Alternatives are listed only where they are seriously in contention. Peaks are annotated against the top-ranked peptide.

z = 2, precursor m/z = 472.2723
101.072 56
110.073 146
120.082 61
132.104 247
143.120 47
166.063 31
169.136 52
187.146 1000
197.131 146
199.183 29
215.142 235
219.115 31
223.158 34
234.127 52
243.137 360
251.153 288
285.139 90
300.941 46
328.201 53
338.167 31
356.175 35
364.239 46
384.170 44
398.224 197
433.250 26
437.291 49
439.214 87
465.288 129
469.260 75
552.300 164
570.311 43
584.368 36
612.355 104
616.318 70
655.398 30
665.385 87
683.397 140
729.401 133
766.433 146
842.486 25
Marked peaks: 110.07 [Imm-H], 120.08 [Imm-F], 132.10 [y1], 187.15 [a2], 197.13 [b2-H2O], 215.14 [b2], 219.12 [int. FA], 223.16 [int. LH-CO], 243.14 [y2-H2O], 251.15 [int. LH], 285.14 [int. HF], 356.18 [int. HFA], 364.24 [int. LLH], 398.22 [int. LHF], 437.29 [a4], 465.29 [b4], 469.26 [int. LHFA], 612.36 [b5], 616.32 [y5], 655.40 [a6], 665.39 [b6-H2O], 683.40 [b6], 729.40 [y6], 842.49 [y7]
ID: TLLHFAT[+27.9949]L (90%)
PTMs: formylation on T7
Molecular formula: C45H70N10O12
Intensity explained: 80%
Bond coverage: 7 of 7
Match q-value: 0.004
Neutral mass: 942.530 Da
Residues the ladder does not order: none

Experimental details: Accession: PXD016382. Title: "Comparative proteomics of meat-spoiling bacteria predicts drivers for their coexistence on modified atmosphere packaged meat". The sample: material: bacterial cells; medium: meat simulation medium; time: exponential growth phase. The sample was digested using trypsin. Instrument and fragmentation method: Q Exactive HF-X, HCD.